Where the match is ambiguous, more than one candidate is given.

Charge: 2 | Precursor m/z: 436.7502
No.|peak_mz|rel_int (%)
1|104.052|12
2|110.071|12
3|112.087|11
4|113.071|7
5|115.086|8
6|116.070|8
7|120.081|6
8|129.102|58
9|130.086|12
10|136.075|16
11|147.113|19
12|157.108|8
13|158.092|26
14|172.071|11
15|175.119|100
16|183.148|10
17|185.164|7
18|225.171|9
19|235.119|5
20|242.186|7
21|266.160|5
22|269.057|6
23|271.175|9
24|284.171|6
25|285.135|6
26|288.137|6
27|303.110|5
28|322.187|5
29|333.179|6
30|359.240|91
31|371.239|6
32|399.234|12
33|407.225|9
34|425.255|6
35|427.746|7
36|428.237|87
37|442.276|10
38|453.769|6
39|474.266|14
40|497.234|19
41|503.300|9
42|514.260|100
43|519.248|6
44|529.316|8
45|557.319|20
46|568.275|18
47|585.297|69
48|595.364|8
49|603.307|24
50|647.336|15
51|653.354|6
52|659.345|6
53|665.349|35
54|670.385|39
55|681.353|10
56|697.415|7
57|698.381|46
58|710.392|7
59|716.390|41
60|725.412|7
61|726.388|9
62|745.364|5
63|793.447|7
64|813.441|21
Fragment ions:
175.119	y1
359.240	y3
474.266	y4
603.307	y5
716.390	y6
399.234	b3
514.260	b4
585.297	b5
698.381	b6
157.108	y1-H2O
158.092	y1-NH3
271.175	y2-NH3
497.234	b4-NH3
568.275	b5-NH3
681.353	b6-NH3
371.239	a3
670.385	a6
427.746	prec-H2O^2+
428.237	prec-NH3^2+
112.087	imm. R-NH3
Peptide matches:
* RLEDALR (fairly confident)
* RLEDAIR (doubtful)
Leucine and isoleucine cannot be told apart here.
Mods: none; Molecular formula: C36H65N13O12; Theoretical neutral mass: 871.4876 Da; Error: -2.0 ppm; Order taken from the database: none

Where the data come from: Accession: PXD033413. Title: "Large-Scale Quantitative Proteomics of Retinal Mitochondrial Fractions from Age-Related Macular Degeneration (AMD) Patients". Taxonomy: Homo sapiens. Experimental condition: material: retinal pigment epithelium, organelle-enriched fraction; clinical group: early AMD (Minnesota Grading System stage 2). Proteolytic enzyme: trypsin. The instrument in this experiment was Orbitrap Fusion Lumos.